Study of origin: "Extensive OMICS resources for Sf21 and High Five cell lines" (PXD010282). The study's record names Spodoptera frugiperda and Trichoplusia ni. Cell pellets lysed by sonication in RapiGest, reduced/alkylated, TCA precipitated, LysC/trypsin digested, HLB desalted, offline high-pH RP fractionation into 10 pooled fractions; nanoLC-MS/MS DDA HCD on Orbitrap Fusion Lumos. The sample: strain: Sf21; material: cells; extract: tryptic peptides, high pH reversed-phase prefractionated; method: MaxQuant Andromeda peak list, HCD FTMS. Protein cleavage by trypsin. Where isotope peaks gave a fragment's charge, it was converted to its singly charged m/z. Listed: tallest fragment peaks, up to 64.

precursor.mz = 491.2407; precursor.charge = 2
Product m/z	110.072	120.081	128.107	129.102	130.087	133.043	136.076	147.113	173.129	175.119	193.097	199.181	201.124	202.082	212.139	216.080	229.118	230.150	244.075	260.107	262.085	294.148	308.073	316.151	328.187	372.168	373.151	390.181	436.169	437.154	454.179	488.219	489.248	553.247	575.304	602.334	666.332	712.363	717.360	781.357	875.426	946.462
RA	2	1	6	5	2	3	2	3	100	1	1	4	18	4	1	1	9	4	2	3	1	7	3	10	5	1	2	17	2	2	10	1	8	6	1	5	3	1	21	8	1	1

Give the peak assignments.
[(147.113, "y1"), (294.148, "y2"), (454.179, "y3"), (553.247, "y4"), (666.332, "y5"), (781.357, "y6"), (201.124, "b2"), (316.151, "b3"), (129.102, "y1-H2O"), (130.087, "y1-NH3"), (230.150, "y2-CH4SO"), (390.181, "y3-CH4SO"), (436.169, "y3-H2O"), (437.154, "y3-NH3"), (489.248, "y4-CH4SO"), (602.334, "y5-CH4SO"), (717.360, "y6-CH4SO"), (173.129, "a2"), (229.118, "int ID"), (260.107, "int VC(cam)"), (308.073, "int C(cam)M(ox)"), (328.187, "int DLV"), (488.219, "int DLVC(cam)"), (133.043, "immonium C(cam)")]

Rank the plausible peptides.
#1 SIDLVC(cam)M(ox)K (confident, 99%)

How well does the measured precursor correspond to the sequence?
That is an error of -0.2 ppm, since the calculated m/z is 491.2408.

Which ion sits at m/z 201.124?
m/z 201.124 = b2; the first 2 residues (SI), charge 1+.

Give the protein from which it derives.
Septin (LOC118270886, A0A9R0EL75, Spodoptera frugiperda), residues 165 to 172; number of other genes with the same peptide: 3.

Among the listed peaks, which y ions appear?
y1, y2, y3, y4, y5 and y6.